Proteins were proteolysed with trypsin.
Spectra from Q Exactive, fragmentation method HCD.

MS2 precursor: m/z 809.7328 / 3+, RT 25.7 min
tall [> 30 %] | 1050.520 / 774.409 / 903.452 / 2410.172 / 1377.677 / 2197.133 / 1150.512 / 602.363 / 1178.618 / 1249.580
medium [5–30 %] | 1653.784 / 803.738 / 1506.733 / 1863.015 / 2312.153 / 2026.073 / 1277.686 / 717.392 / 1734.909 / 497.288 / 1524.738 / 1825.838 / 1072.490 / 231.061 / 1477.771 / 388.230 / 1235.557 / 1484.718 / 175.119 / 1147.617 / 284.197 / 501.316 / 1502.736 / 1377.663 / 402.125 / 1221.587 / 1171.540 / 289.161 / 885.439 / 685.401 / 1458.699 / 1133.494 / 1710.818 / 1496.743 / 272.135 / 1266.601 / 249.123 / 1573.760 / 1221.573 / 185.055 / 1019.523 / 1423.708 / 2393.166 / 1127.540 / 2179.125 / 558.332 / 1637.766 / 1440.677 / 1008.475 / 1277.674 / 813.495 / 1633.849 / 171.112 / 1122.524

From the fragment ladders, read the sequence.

At charge 3+, a precursor m/z of 809.7328 gives a neutral mass of 2426.177 Da.

The y series is read from the C-terminus and starts from water plus a proton (19.018):
y1 175.119: +156.101 = R
y2 289.161: +114.042 = N
y3 388.230: +99.069 = V
y4 501.316: +113.086 = L/I
y5 602.363: +101.047 = T
y6 717.392: +115.029 = D
y7 774.409: +57.017 = G
y8 903.452: +129.043 = E
y9 1050.520: +147.068 = F
y10 1178.618: +128.098 = K
y11 1277.686: +99.068 = V
y13 1477.771: +200.085 = maybe A + E; order not shown
y15 1734.909: +257.138 = maybe E + K, or R + T; order not shown
y16 1863.015: +128.106 = K
y17 2026.073: +163.058 = Y
y19 2197.133: +171.060 = maybe G + N; order not shown
y20 2312.153: +115.020 = D
Beyond the last y ion, up to the whole peptide (MH+): 115.03 = D

b series from the N-terminal end, starting value H+ (1.007):
b2 231.061: +230.054 = maybe D + D
b4 402.125: +171.064 = maybe G + N; order not shown
b? 1150.512: +748.387 = an unresolved gap
b? 1249.580: +99.068 = V
b? 1377.677: +128.097 = K
b? 1524.738: +147.061 = F
b? 1653.784: +129.046 = E
b? 1710.818: +57.034 = G
b? 1825.838: +115.020 = D

Sequence with mass gaps: DD[gap 171.064]YK[gap 257.138][gap 200.085]VKFEGDTLVNR. Each L may be isoleucine.

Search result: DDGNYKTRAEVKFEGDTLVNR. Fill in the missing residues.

The gap of 171.064 is GN, calculated 171.064.
The gap of 257.138 is TR, calculated 257.149.
The gap of 200.085 is AE, calculated 200.080.
Whole peptide: calculated 2426.183 Da, measured 2426.177.

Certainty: 99%
Identified fragments: 175.119 (y1); 289.161 (y2); 388.230 (y3); 501.316 (y4); 602.363 (y5); 717.392 (y6); 774.409 (y7); 903.452 (y8); 1050.520 (y9); 1178.618 (y10); 1277.686 (y11); 1477.771 (y13); 1633.849 (y14); 1734.909 (y15); 1863.015 (y16); 2026.073 (y17); 2197.133 (y19); 2312.153 (y20); 231.061 (b2); 402.125 (b4); 1150.512 (b10); 1249.580 (b11); 1377.677 (b12); 1524.738 (b13); 1653.784 (b14); 1710.818 (b15); 1825.838 (b16); 272.135 (y2-NH3); 885.439 (y8-H2O); 2179.125 (y19-H2O); 1133.494 (b10-NH3); 1506.733 (b13-H2O); 1122.524 (a10); 1221.587 (a11); 1496.743 (a13); 803.738 (precursor-H2O+++)